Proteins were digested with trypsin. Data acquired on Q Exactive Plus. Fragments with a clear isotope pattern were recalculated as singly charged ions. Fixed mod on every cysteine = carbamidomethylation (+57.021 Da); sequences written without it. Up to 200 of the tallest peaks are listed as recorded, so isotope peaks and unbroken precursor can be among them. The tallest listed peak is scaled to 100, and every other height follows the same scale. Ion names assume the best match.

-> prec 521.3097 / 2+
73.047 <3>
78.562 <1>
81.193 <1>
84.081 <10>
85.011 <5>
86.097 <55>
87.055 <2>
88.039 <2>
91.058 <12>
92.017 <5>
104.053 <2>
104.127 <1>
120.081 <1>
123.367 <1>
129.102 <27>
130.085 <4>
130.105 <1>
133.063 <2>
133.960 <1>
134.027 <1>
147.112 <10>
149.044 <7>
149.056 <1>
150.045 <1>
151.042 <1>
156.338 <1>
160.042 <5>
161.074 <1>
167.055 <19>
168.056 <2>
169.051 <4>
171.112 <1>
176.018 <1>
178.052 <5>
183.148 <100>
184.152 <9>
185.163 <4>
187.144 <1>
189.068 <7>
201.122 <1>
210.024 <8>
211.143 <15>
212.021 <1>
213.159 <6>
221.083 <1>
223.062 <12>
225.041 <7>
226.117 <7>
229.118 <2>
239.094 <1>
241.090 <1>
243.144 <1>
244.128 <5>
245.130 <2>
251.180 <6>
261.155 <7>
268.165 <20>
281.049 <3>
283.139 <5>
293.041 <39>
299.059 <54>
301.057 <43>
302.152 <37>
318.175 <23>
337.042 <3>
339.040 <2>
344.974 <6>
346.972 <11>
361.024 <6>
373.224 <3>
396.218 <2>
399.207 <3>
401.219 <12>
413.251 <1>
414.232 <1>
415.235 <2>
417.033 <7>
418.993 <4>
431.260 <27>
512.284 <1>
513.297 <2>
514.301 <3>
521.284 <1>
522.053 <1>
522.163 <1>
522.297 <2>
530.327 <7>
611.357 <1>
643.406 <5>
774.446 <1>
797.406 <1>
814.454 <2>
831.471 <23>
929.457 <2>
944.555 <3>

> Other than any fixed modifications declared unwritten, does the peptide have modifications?
Nope.

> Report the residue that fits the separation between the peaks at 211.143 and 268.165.
The distance between the peaks is 57.022, which fits the residue mass of glycine (G), 57.021.

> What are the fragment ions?
y1 +K: 147.112
y2 +N: 261.155
y3 +G: 318.175
y4 +L: 431.260
y5 +V: 530.327
y6 +L: 643.406
y7 +M: 774.446
y8 +G: 831.471
y9 +I: 944.555
b2 +PI: 211.143
b3 +G: 268.165
b4 +M: 399.207
b5 +L: 512.284
b6 +V: 611.357
y1-H2O: 129.102
y1-NH3: 130.085
y2-H2O: 243.144
y2-NH3: 244.128
y4-H2O: 413.251
y4-NH3: 414.232
y5-NH3: 513.297
y8-NH3: 814.454
a2: 183.148
internal-GM-CO: 161.074
internal-IG: 171.112
internal-LV-CO: 185.163
internal-GM: 189.068
internal-LV: 213.159
internal-ML: 245.130
internal-IGM: 302.152
internal-GMLV: 401.219
internal-IGML: 415.235
imm. K-NH3: 84.081
imm. L/I: 86.097
imm. N: 87.055
imm. M: 104.053
y1-H2O iso1: 130.105
a2 iso1: 184.152

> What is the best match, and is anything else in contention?
  PIGMLVLGNK: confident

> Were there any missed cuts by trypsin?
None were missed.

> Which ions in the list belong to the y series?
y1, y2, y3, y4, y5, y6, y7, y8 and y9.

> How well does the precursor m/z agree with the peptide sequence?
Computed m/z 521.3099, giving -0.4 ppm error.